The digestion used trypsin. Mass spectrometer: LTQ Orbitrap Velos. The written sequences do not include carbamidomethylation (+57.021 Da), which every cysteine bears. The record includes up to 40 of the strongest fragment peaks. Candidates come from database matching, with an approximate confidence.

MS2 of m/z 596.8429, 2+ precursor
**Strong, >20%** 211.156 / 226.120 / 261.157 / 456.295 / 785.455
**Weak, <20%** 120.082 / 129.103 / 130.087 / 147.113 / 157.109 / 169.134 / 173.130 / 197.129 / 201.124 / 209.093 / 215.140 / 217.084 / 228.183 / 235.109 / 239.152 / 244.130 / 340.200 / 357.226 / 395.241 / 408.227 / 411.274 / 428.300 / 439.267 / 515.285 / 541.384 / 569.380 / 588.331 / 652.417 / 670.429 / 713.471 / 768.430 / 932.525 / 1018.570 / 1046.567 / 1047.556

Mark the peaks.
| m/z | ion |
|---|---|
| 147.113 | y1 |
| 261.157 | y2 |
| 408.227 | y3 |
| 357.226 | b3 |
| 456.295 | b4 |
| 569.380 | b5 |
| 670.429 | b6 |
| 785.455 | b7 |
| 932.525 | b8 |
| 1046.567 | b9 |
| 129.103 | y1-H2O |
| 130.087 | y1-NH3 |
| 244.130 | y2-NH3 |
| 1018.570 | y9-H2O |
| 239.152 | b2-NH3 |
| 340.200 | b3-NH3 |
| 439.267 | b4-NH3 |
| 652.417 | b6-H2O |
| 768.430 | b7-NH3 |
| 228.183 | a2 |
| 428.300 | a4 |
| 541.384 | a5 |
| 588.331 | prec-NH3++ |
| 173.130 | internal-VT-CO |
| 197.129 | internal-IT-H2O |
| 201.124 | internal-VT |
| 215.140 | internal-IT |
| 217.084 | internal-TD |
| 120.082 | immonium F |

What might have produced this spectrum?
RVTVITDFNK
Confidence: high, 99%

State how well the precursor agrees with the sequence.
The error is +8.4 ppm, given a calculated m/z of 596.8379.

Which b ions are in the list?
b3, b4, b5, b6, b7, b8 and b9.

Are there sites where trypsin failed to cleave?
Total missed: 1 (after R1).